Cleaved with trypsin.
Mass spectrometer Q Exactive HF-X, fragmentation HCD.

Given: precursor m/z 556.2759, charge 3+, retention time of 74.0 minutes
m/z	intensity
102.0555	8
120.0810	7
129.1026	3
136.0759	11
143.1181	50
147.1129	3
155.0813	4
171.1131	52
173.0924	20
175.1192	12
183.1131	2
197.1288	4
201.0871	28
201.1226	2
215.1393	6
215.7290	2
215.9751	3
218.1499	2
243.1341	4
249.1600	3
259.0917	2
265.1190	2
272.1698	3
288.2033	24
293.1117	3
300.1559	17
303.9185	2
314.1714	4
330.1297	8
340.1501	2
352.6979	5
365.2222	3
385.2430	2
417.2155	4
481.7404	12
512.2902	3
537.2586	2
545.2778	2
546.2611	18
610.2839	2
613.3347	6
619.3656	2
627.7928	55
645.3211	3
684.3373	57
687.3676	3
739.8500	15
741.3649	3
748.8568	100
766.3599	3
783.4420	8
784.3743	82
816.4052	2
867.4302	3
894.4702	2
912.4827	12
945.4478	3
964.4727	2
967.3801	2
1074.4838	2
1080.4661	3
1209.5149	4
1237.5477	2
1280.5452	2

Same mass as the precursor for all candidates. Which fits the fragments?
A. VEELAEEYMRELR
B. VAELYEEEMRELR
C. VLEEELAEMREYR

VAELYEEEMRELR (B). The number of matched b and y ions is 4 for A, 12 for B and 2 for C.

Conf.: 0.99
Peaks accounted for: [(102.0555, "immonium E"), (136.0759, "immonium Y"), (143.1181, "a2"), (171.1131, "b2"), (173.0924, "internal-AE-CO"), (175.1192, "y1"), (201.0871, "internal-AE"), (215.1393, "internal-EL-CO"), (243.1341, "internal-EL"), (259.0917, "internal-EE"), (265.1190, "internal-YE-CO"), (288.2033, "y2"), (293.1117, "internal-YE"), (300.1559, "b3"), (314.1714, "internal-AEL"), (352.6979, "y5++"), (417.2155, "y6++"), (481.7404, "y7++"), (537.2586, "y8-H2O++"), (546.2611, "y8++"), (627.7928, "y9++"), (684.3373, "y10++"), (687.3676, "y5-NH3"), (739.8500, "y11-H2O++"), (748.8568, "y11++"), (784.3743, "y12++"), (816.4052, "y6-NH3"), (945.4478, "y7-NH3"), (1074.4838, "y8-NH3"), (1237.5477, "y9-NH3")]